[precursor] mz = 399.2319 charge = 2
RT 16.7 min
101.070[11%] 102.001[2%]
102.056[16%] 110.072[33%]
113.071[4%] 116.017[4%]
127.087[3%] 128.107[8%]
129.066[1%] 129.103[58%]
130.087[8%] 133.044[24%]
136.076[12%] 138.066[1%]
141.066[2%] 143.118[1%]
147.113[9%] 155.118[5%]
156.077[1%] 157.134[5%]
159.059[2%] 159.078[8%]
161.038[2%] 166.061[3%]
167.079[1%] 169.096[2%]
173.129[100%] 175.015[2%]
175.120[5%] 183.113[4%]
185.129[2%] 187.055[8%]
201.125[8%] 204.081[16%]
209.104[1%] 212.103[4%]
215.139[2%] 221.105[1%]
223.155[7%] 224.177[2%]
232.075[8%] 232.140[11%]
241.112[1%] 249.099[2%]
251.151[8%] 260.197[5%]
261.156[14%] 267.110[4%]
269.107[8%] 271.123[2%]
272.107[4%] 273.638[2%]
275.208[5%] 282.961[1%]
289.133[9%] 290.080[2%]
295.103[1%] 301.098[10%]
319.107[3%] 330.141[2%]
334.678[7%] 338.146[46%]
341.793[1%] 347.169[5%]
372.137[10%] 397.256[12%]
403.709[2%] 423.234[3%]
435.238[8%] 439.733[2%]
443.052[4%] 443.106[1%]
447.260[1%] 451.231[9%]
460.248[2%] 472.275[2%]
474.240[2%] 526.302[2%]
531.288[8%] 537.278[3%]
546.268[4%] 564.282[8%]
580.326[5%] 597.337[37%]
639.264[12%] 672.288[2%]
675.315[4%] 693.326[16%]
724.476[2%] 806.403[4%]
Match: TVAEHLK
Match probability: 98%
Lower-ranked matches: none found
Mods: none
Molecular formula: C35H60N10O11
Calculated mass: 796.4443 Da
Precursor error: +6.2 ppm
Share of listed intensity explained: 49%
Bonds covered: 5 of 6
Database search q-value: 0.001
Source protein: DNA repair protein RecN (HMPREF9195_01881, A0AA87NKW4)
Measured neutral mass: 796.449 Da
Residues whose order the peaks leave open: T1-V2
Fragment assignments:
- 102.06: imm E
- 110.07: imm H
- 129.10: y1-H2O
- 130.09: y1-NH3
- 147.11: y1
- 173.13: a2
- 183.11: b2-H2O
- 201.13: b2
- 260.20: y2
- 338.15: AEH internal
- 397.26: y3
- 451.23: AEHL internal
- 526.30: y4
- 597.34: y5

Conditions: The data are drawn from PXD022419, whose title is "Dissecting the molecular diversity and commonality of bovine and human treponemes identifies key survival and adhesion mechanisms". Sample conditions: organism: Treponema sp. T19; material: cell pellet. Proteolysis was carried out with trypsin. Spectra were acquired on Q Exactive.